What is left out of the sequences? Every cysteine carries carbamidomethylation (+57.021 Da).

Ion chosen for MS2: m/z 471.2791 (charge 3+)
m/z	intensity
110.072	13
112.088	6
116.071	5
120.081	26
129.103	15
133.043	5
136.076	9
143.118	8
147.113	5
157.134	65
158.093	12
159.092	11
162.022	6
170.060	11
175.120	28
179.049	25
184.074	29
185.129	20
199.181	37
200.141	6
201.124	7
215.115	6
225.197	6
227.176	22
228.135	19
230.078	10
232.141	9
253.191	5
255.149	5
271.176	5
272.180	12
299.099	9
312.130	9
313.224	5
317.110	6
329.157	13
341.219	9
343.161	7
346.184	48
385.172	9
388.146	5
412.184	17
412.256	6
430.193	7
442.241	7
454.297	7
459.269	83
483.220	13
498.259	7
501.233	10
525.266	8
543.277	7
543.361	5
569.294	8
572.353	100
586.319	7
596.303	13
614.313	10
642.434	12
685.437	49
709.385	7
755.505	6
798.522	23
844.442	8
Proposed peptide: ALSDGGLLILLNGR, 0.99
Modified residues: none; Monoisotopic mass: 1410.8195 Da; Mass error: -2.8 ppm; Intensity explained: 66%; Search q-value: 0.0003; Observed mass: 1410.815 Da
Fragment matches:
110.072	13	?
112.088	6	Imm-R-NH3
116.071	5	?
120.081	26	?
129.103	15	?
133.043	5	?
136.076	9	?
143.118	8	?
147.113	5	?
157.134	65	a2
158.093	12	y1-NH3
159.092	11	?
162.022	6	?
170.060	11	?
175.120	28	y1
179.049	25	?
184.074	29	?
185.129	20	b2
199.181	37	int(LL-CO)
200.141	6	int(LN-CO)
201.124	7	int(LS)
215.115	6	y2-NH3
225.197	6	?
227.176	22	int(LL)
228.135	19	int(LN)
230.078	10	int(DGG)
232.141	9	y2
253.191	5	?
255.149	5	?
271.176	5	?
272.180	12	?
299.099	9	?
312.130	9	?
313.224	5	?
317.110	6	int(SDGG)
329.157	13	y3-NH3
341.219	9	int(LLN)
343.161	7	int(DGGL)
346.184	48	y3
385.172	9	?
388.146	5	?
412.184	17	?
412.256	6	?
430.193	7	?
442.241	7	y4-NH3
454.297	7	?
459.269	83	y4
483.220	13	b6-H2O
498.259	7	?
501.233	10	b6
525.266	8	?
543.277	7	?
543.361	5	?
569.294	8	?
572.353	100	y5
586.319	7	a7
596.303	13	b7-H2O
614.313	10	b7
642.434	12	?
685.437	49	y6
709.385	7	b8-H2O
755.505	6	?
798.522	23	y7
844.442	8	?

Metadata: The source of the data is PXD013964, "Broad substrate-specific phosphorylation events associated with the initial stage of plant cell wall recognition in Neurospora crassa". Sample from Neurospora crassa. The sample: strain: FGSC 2489; genotype: wild type; medium: Vogel's salts, pre-grown on 2% sucrose; treatment: cellobiose; dose: 0.5%; time: 2 minute. Protease: trypsin. Data were collected on Q Exactive.